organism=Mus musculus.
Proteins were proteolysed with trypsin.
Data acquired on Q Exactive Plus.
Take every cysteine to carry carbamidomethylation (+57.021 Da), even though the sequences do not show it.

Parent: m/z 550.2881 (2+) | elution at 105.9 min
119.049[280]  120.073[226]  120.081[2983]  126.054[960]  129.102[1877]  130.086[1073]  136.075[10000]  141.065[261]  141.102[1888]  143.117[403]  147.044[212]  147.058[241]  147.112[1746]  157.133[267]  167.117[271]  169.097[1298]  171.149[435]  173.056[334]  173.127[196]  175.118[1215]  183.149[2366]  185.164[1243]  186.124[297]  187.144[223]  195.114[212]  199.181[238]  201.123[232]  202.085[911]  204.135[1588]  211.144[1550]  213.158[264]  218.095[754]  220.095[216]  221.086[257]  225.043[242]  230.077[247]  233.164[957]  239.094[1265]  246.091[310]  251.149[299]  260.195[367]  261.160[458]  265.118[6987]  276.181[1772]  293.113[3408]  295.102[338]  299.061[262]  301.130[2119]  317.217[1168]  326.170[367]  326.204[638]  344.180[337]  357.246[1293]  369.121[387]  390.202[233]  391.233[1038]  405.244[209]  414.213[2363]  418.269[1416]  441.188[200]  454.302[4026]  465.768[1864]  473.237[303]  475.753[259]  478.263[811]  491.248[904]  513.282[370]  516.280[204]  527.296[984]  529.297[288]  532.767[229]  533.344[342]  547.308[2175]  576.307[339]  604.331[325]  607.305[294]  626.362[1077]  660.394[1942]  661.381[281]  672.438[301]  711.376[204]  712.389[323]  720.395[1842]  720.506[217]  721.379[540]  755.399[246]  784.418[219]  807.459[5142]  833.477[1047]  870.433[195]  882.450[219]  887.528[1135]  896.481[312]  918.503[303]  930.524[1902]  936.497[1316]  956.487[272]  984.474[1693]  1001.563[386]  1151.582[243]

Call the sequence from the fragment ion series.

The precursor at m/z 550.2881, charge 2+, has a neutral mass of 1098.562 Da.

Here is the y series, read from the C-terminus and starting from water plus a proton (19.018):
y1 147.112: +128.094 = K
y2 204.135: +57.023 = G
y3 317.217: +113.082 = L/I
y4 418.269: +101.052 = T
y5 547.308: +129.039 = E
y6 660.394: +113.086 = L/I
y7 807.459: +147.065 = F
y8 936.497: +129.038 = E
Mass difference, last y ion to MH+: 163.07 = Y

Calculated mass 1098.560 Da; matched peptide YEFLETLGK. The masses do not tell L from I, so that choice is not read from the ladders.

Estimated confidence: 0.99
Labelled peaks:
147.112: y1 +K
204.135: y2 +G
317.217: y3 +L
418.269: y4 +T
547.308: y5 +E
660.394: y6 +L
807.459: y7 +F
936.497: y8 +E
293.113: b2 +YE
129.102: y1-H2O
130.086: y1-NH3
186.124: y2-H2O
201.123: y4-NH3^2
529.297: y5-H2O
265.118: a2
233.164: FL-CO internal
261.160: FL internal
326.170: LET-H2O internal
344.180: LET internal
390.202: EFL internal
491.248: FLET internal
120.081: Imm-F
136.075: Imm-Y